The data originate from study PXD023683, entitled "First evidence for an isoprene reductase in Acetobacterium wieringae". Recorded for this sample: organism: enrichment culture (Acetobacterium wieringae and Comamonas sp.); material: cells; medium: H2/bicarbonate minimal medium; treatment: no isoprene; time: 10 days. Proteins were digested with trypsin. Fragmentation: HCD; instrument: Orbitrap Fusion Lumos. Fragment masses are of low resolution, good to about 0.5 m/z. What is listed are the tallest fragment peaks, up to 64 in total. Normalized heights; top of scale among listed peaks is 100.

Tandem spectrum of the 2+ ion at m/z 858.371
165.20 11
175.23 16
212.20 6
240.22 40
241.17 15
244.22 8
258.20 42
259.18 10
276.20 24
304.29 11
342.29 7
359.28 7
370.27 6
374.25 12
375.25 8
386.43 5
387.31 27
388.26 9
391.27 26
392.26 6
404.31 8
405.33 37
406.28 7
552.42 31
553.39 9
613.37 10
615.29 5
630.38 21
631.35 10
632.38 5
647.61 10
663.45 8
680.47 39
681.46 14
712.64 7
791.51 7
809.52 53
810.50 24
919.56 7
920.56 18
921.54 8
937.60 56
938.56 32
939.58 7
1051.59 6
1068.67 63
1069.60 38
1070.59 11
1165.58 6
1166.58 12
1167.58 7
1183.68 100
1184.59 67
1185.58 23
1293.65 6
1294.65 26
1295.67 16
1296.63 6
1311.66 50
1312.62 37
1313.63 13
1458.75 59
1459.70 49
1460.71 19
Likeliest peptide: EQFQDMQEQFTER, probability 0.99
Molecular formula: C72H106N20O27S; Intensity explained: 77%; Backbone bonds with an ion: 10 of 12; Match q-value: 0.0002; Precursor neutral mass: 1714.727 Da
Annotated peaks: y9 (1183.68), y9 13C (1184.59), y8 (1068.67), y11 (1458.75), y7 (937.60), y6 (809.52), y10 (1311.66), y11 13C (1459.70), b2 (258.20), b2-H2O (240.22), y5 (680.47), y8 13C (1069.60), y10 13C (1312.62), y3 or b3 (405.33), y7 13C (938.56), y4 (552.42), b3-H2O or y3-H2O (387.31), b10-NH3 or y10-NH3 (1294.65), y6 13C (810.50), b5-H2O (630.38), y7-NH3 (920.56), y1 (175.23), y5 13C (681.46), y9-NH3 (1166.58), y2 (304.29), y10-H2O²⁺ (647.61), y4 13C (553.39), y5-NH3 (663.45), y7-NH3 13C (921.54), y9-NH3 13C (1167.58), y6-H2O (791.51), y7-H2O (919.56), y9-H2O (1165.58), y8-NH3 (1051.59)